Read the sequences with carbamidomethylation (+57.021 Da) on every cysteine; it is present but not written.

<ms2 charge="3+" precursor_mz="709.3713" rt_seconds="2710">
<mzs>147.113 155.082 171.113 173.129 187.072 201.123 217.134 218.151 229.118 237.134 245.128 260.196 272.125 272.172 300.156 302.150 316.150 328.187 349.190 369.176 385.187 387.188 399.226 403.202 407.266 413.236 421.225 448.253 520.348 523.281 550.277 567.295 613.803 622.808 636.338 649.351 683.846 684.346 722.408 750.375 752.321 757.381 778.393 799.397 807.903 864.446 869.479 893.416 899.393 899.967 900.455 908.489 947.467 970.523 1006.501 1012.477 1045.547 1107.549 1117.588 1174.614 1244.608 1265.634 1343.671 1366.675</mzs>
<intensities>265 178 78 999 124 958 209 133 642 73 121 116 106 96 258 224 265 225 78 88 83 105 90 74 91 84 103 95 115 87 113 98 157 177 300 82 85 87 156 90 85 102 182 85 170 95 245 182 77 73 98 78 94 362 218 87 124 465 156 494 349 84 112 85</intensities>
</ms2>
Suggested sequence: SIDALLFTGYHDIIFAMAK (99%)
Chemical formula: C100H152N22O27S
Calculated mass: 2125.0918 Da
Precursor error: +0.1 ppm
Bonds covered: 12 of 18
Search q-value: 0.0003
Residues the ladder does not order: S1-I2, G9-Y10, D12-I14, F15-A16
What each peak is:
147.113  y1
218.151  y2
349.190  y3
567.295  y5
908.489  y8
1045.547  y9
523.281  y9(2+)
1265.634  y11
1366.675  y12
683.846  y12(2+)
757.381  y13(2+)
201.123  b2
316.150  b3
387.188  b4
403.202  y4-NH3
550.277  y5-NH3
369.176  b4-H2O
173.129  a2
300.156  IDA internal
684.346  y12(2+) M+1

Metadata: The sample under study is from Trichuris suis. Proteins were proteolysed with trypsin. For these measurements the instrument was Q Exactive.